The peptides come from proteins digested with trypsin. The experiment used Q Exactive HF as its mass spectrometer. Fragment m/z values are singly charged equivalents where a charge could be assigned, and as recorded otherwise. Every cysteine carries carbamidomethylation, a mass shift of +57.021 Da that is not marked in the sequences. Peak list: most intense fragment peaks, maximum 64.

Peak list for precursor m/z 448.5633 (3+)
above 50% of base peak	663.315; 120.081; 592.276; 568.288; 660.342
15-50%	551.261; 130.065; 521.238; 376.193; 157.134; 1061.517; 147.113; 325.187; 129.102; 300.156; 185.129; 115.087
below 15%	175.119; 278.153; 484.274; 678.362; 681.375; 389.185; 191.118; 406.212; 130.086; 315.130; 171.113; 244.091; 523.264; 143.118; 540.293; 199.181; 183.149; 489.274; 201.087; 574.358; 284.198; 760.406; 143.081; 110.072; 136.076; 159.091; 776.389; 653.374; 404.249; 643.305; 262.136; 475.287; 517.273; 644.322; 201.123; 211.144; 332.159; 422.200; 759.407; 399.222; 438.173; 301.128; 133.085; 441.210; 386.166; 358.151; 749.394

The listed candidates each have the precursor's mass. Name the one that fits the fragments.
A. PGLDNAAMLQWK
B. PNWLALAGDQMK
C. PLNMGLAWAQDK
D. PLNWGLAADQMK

D, peptide PLNWGLAADQMK.

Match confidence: secure, 99%
Explained peaks:
- 115.087: int AA-CO
- 129.102: y1-H2O+
- 130.086: y1-NH3+
- 143.081: int AA
- 143.118: int GL-CO
- 147.113: y1+
- 157.134: int LA-CO
- 159.091: immonium W
- 171.113: int GL
- 183.149: a2+
- 185.129: int LA
- 211.144: b2+
- 244.091: int DQ
- 278.153: y2+
- 301.128: int NW
- 315.130: int ADQ
- 325.187: b3+
- 332.159: y6++
- 358.151: int NWG
- 386.166: int AADQ
- 389.185: y3-NH3+
- 406.212: y3+
- 521.238: y4+
- 540.293: a5+
- 551.261: b5-NH3+
- 568.288: b5+
- 592.276: y5+
- 653.374: a6+
- 663.315: y6+
- 681.375: b6+
- 776.389: y7+